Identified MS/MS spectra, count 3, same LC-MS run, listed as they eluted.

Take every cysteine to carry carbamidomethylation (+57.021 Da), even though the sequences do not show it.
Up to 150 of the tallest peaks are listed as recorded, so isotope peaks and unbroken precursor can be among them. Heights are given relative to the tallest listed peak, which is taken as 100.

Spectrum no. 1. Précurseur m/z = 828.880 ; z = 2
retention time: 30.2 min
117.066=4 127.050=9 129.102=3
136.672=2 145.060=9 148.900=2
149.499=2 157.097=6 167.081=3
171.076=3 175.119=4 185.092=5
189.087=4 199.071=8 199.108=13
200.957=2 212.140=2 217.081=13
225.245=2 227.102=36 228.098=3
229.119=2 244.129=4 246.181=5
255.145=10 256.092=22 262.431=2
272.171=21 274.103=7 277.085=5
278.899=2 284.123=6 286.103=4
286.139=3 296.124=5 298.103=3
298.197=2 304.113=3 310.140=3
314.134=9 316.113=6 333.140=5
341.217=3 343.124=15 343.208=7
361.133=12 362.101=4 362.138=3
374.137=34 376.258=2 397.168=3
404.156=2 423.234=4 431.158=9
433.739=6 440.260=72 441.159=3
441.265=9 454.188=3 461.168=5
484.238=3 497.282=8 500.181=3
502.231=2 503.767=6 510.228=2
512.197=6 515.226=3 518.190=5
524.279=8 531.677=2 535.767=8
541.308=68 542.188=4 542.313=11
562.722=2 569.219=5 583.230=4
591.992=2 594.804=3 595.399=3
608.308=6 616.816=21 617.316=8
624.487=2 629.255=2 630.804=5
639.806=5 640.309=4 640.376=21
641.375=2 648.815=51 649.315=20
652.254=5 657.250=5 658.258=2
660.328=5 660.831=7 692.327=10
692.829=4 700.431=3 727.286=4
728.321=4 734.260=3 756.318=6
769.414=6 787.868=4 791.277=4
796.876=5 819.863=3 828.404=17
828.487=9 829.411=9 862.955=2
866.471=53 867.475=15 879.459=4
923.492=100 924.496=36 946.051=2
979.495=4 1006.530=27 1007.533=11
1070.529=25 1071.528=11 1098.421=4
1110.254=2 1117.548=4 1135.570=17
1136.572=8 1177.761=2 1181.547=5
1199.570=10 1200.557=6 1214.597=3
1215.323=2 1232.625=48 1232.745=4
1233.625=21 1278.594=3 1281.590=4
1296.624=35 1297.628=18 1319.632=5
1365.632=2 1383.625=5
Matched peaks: 923.492 y9, 440.260 y4, 541.308 y5, 866.471 y8, 648.815 y12++, 1232.625 y12-CH4SO, 924.496 y9 M+1, 227.102 int PE, 1296.624 y12, 374.137 int PEM[Oxidation], 1006.530 y10-CH4SO, 1070.529 y10, 256.092 b3-H2O, 272.171 y2, 616.816 y12-CH4SO++, 1233.625 y12-CH4SO M+1, 640.376 y6, 649.315 y12++ M+1, 1297.628 y12 M+1, 1135.570 y11-CH4SO, 867.475 y8 M+1, 343.124 b4-H2O, 217.081 int SE, 199.108 int TP, 361.133 b4, 542.313 y5 M+1, 1071.528 y10 M+1, 1007.533 y10-CH4SO M+1, 1199.570 y11, 255.145 y2-NH3, 692.327 y13++, 431.158 int PEM[Oxidation]G, 441.265 y4 M+1, 145.060 b2, 127.050 b2-H2O, 314.134 int ESP, 535.767 y10++, 617.316 y12-CH4SO++ M+1, 199.071 int SE-H2O, 1136.572 y11-CH4SO M+1, 524.279 y5-NH3, 343.208 y3, 274.103 b3, 660.831 y13-CH4SO++ M+1, 503.767 y10-CH4SO++, 157.097 int SP-CO, 433.739 y8++, 284.123 int GPE, 769.414 y7, 796.876 precursor-CH4SO++, 639.806 y12-H2O++, 185.092 int SP, 296.124 int ESP-H2O, 277.085 int EM[Oxidation], 461.168 int SPEM[Oxidation], 660.328 y13-CH4SO++, 569.219 b6-H2O, 657.250 int PEM[Oxidation]GPE, 333.140 a4, 286.103 int SES-H2O, 175.119 y1, 189.087 int SE-CO, 640.309 y12-H2O++ M+1, 727.286 b8-CH4SO, 117.066 a2, 692.829 y13++ M+1, 423.234 y4-NH3, 362.138 b4 M+1, 167.081 int SP-H2O, 734.260 b7, 304.113 int SES, 641.375 y6 M+1, 1365.632 y13-H2O, 229.119 int EV, 658.258 int PEM[Oxidation]GPE M+1
Leading candidate: GSESPEM[Oxidation]GPEVTPAPR
Posterior probability: 99%
Other candidates: none
Mods: oxidation on M7
Explained intensity: 81%
Order taken from the database: G1-S2

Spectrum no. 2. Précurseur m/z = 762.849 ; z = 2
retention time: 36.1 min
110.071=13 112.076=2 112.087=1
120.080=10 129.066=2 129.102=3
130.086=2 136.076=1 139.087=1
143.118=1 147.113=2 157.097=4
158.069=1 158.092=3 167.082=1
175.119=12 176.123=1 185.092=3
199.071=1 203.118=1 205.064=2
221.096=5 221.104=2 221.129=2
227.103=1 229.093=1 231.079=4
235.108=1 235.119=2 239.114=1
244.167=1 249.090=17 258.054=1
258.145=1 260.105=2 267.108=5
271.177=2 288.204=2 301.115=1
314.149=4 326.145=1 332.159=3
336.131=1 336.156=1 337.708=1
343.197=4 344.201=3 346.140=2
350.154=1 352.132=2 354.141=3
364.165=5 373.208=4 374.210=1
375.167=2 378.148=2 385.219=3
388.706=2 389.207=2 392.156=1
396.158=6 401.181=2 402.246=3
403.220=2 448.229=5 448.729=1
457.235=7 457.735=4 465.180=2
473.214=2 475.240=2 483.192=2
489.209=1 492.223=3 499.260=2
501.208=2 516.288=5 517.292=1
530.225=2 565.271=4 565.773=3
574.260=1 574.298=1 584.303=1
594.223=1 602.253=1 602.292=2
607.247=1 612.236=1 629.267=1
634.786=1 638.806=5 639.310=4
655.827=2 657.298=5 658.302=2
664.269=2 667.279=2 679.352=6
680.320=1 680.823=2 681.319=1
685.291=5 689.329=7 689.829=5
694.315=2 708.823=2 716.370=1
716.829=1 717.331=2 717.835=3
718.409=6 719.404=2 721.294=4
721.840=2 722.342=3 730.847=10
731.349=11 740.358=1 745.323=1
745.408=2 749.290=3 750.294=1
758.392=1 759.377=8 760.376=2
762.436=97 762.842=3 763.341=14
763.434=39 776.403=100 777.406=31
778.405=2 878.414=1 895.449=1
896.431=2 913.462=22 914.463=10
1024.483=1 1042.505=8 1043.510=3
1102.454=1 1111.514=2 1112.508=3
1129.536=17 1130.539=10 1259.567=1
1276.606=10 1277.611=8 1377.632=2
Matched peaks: 776.403 y6, 777.406 y6 M+1, 913.462 y7, 1129.536 y9, 249.090 b2, 110.071 immonium H, 175.119 y1, 731.349 precursor-CH4SO++ M+1, 1276.606 y10, 120.080 immonium F, 1130.539 y9 M+1, 914.463 y7 M+1, 730.847 precursor-CH4SO++, 1042.505 y8, 759.377 y6-NH3, 1277.611 y10 M+1, 689.329 y11++, 457.235 y7++, 679.352 y5, 396.158 b3, 685.291 b6-CH4SO, 516.288 y4, 638.806 y10++, 221.096 a2, 689.829 y11++ M+1, 267.108 int EH, 565.271 y9++, 639.310 y10++ M+1, 721.294 a6, 231.079 b2-H2O, 457.735 y7++ M+1, 1043.510 y8 M+1, 354.141 int SEH, 185.092 b2-CH4SO, 565.773 y9++ M+1, 332.159 b3-CH4SO, 158.092 y1-NH3, 749.290 b6, 385.219 y3-NH3, 402.246 y3, 1112.508 y9-NH3, 388.706 y6++, 271.177 y2-NH3, 288.204 y2, 378.148 b3-H2O, 499.260 y4-NH3, 235.119 int HP, 760.376 y6-NH3 M+1, 465.180 b4-H2O, 501.208 int FSEH, 680.823 y11-NH3++, 602.292 int PYNNL, 896.431 y7-NH3, 483.192 b4, 778.405 y6 M+2, 389.207 y6++ M+1, 375.167 int PYN, 667.279 b11-NH3++, 489.209 int PYNN, 336.131 int SEH-H2O, 681.319 y11-NH3++ M+1, 680.320 y11-H2O++, 594.223 b5-H2O, 750.294 b6 M+1, 235.108 int FS, 112.087 immonium R-NH3, 136.076 immonium Y, 612.236 b5, 517.292 y4 M+1, 239.114 int EH-CO, 176.123 y1 M+1, 392.156 int YNN, 229.093 int NN, 336.156 int TFS, 1259.567 y10-NH3
Leading candidate: M[Oxidation]TFSEHPYNNLR
Posterior probability: 99%
Other candidates: none
Mods: oxidation on M1
Explained intensity: 61%
Order taken from the database: none

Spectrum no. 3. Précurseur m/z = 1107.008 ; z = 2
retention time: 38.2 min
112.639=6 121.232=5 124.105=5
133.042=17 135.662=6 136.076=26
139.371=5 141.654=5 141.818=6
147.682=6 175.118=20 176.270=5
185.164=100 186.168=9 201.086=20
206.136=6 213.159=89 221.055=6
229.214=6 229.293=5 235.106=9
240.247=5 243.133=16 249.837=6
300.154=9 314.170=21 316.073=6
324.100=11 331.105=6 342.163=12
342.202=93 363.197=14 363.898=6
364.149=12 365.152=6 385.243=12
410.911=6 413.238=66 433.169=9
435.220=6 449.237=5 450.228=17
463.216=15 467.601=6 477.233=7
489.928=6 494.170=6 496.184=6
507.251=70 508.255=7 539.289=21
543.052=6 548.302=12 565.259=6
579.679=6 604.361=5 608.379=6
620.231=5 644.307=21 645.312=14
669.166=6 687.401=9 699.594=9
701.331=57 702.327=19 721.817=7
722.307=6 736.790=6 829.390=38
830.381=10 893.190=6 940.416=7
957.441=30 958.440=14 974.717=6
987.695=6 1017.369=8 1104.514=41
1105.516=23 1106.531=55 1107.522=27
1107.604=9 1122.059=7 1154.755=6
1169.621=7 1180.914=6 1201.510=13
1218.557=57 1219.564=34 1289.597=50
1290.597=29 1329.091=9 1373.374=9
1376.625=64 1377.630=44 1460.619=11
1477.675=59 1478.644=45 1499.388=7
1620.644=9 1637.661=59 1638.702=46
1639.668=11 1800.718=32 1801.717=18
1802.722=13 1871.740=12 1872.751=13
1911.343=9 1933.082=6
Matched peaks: 185.164 a2, 342.202 b3, 213.159 b2, 507.251 y5, 413.238 b4, 1376.625 y13, 1477.675 y14, 701.331 y7, 1218.557 y11, 1289.597 y12, 1377.630 y13 M+1, 1104.514 y10, 829.390 y8, 1219.564 y11 M+1, 957.441 y9, 1290.597 y12 M+1, 136.076 immonium Y, 1105.516 y10 M+1, 644.307 y6, 314.170 int IEA, 175.118 y1, 201.086 int EA, 450.228 y4, 133.042 immonium C(cam), 243.133 int IE, 363.197 y3, 958.440 y9 M+1, 645.312 y6 M+1, 385.243 a4, 364.149 int EAY, 324.100 int YC, 235.106 int AY, 186.168 a2 M+1, 508.255 y5 M+1, 940.416 y9-NH3, 477.233 int IEAY, 365.152 int EAY M+1, 496.184 int AYCT
Leading candidate: VIEAYCTSANFQQGHGSSTR
Posterior probability: 99%
Other candidates: none
Mods: only the fixed ones
Explained intensity: 61%
Order taken from the database: V1-I2, Y5-C6, S18-T19

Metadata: Taxon: Homo sapiens. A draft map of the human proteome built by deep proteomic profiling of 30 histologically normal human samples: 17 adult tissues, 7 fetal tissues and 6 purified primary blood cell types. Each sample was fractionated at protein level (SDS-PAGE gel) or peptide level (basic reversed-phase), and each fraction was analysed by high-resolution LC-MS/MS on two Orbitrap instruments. Conditions of this sample: clinical group: histologically normal; time: adult; material: B cells; extract: basic reversed-phase peptide fractionation; method: basic reversed-phase fractionation, LTQ Orbitrap Elite; fraction: 11. The digestion used trypsin. Tandem mass spectra were obtained by HCD.